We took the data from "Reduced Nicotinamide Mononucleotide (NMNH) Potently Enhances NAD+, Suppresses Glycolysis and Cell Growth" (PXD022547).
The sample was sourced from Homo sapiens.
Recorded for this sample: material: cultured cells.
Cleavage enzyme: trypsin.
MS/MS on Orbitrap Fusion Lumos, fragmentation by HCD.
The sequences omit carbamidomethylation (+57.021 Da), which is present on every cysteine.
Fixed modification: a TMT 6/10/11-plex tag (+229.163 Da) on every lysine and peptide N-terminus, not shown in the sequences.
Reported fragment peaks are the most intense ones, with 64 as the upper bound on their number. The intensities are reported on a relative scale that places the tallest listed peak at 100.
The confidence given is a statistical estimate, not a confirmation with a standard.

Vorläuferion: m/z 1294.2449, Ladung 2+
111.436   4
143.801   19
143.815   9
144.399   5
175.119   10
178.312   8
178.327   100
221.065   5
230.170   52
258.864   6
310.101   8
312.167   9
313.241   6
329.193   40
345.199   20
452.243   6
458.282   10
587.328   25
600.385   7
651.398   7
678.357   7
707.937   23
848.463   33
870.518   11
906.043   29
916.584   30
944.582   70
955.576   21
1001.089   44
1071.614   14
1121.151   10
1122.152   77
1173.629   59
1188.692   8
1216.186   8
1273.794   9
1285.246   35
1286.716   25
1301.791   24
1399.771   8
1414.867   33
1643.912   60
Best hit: DLEKPFLLPVEAVYSVPGR - near certain, 99%
Elemental formula: C116[13C]8H197N25[15N]2O32; Explained intensity: 77%; Cleavages seen: 12 of 18; Protein: Elongation factor Tu, mitochondrial (TUFM, P49411); Position in protein: 256-274; Order taken from the database: P5-F6, P9-E11, Y14-V16, P17-G18
Marked peaks:
175.119  y(1)
230.170  whole tag
312.167  y(3)-NH3
329.193  y(3)
345.199  b(1)
458.282  b(2)
587.328  b(3)
678.357  y(6)
848.463  y(8)
870.518  b(11)²⁺
906.043  b(12)²⁺
916.584  a(4)
944.582  b(4)
955.576  b(13)²⁺
1001.089  y(16)²⁺
1071.614  b(15)-H2O²⁺
1121.151  b(16)-H2O²⁺
1122.152  y(18)²⁺
1173.629  y(11)
1188.692  b(6)
1273.794  a(7)
1285.246  p-H2O²⁺
1286.716  y(12)
1301.791  b(7)
1414.867  b(8)
1643.912  y(15)